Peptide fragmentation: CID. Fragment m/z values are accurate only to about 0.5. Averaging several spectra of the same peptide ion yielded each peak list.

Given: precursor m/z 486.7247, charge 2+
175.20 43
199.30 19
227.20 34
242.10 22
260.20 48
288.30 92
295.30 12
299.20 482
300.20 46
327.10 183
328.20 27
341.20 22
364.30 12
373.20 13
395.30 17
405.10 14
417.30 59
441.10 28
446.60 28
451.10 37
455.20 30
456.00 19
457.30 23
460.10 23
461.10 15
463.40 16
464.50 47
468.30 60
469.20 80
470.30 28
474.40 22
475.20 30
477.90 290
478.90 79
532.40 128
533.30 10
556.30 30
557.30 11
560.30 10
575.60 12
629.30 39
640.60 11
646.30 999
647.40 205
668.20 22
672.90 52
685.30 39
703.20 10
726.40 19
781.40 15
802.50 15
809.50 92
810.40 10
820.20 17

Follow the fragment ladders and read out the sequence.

The precursor m/z of 486.7247 at charge 2+ translates to a neutral mass of 971.435 Da.

y ladder (C-terminus first), start = water + proton (19.018):
y1 175.20: +156.18 = R
y2 288.30: +113.10 = L/I
y3 417.30: +129.00 = E
y4 532.40: +115.10 = D
y5 646.30: +113.90 = N
y6 809.50: +163.20 = Y
Beyond the last y ion, up to the whole peptide (MH+): 162.94 = Y

With a proton (1.007) as the starting point, the b ladder from the N-terminus reads:
b2 327.10: +326.09 = a gap consistent with Y + Y
b3 441.10: +114.00 = N
b4 556.30: +115.20 = D
b5 685.30: +129.00 = E
Step from the last b ion to MH+ less water: 269.13 = a gap consistent with L/I + R

The match is the peptide YYNDELR. Its calculated mass is 971.435 Da. The mass differences alone cannot distinguish L from I.

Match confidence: secure
Matched peaks:
175.20 y1
288.30 y2
299.20 a2
327.10 b2
417.30 y3
441.10 b3
477.90 precursor-H2O 2+
532.40 y4
533.30 y4 13C
556.30 b4
557.30 b4 13C
629.30 y5-NH3
646.30 y5
647.40 y5 13C
668.20 b5-NH3
685.30 b5
809.50 y6
810.40 y6 13C